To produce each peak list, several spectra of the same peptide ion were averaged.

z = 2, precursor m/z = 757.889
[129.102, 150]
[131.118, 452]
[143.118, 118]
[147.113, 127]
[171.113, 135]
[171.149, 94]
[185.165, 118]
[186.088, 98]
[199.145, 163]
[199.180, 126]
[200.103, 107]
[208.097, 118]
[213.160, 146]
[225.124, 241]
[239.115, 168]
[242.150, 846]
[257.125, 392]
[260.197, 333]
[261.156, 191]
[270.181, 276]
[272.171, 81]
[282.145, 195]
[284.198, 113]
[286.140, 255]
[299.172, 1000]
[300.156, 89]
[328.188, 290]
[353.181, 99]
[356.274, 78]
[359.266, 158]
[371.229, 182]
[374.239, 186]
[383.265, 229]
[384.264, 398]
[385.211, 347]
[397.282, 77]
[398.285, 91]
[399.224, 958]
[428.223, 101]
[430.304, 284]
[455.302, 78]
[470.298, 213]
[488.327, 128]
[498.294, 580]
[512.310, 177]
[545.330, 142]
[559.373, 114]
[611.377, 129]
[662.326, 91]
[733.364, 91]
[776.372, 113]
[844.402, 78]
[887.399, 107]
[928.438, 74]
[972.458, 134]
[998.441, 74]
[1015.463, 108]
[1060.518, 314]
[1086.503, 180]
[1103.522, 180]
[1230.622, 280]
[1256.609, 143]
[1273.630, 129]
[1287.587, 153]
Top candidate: LQGIAQQNS[Carbamyl]FKHT 99%
Formula: C65H103N21O21
Intensity explained: 29%
Order taken from the database: L1-Q2, A5-Q7, S9-K11, H12-T13
Fragment annotation: 257.13 y(2)+ +HT; 662.33 y(5)+ +S[Carbamyl]FK; 776.37 y(6)+ +N; 1103.52 y(9)+ +AQQ; 1273.63 y(11)+ +GI; 242.15 b(2)+ +LQ; 299.17 b(3)+ +G; 239.12 y(2)-H2O+; 887.40 y(7)-NH3+; 1015.46 y(8)-NH3+; 1086.50 y(9)-NH3+; 1256.61 y(11)-NH3+; 225.12 b(2)-NH3+; 282.15 b(3)-NH3+

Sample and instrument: The sample analysed here came from Escherichia coli. Fragmentation mode: HCD.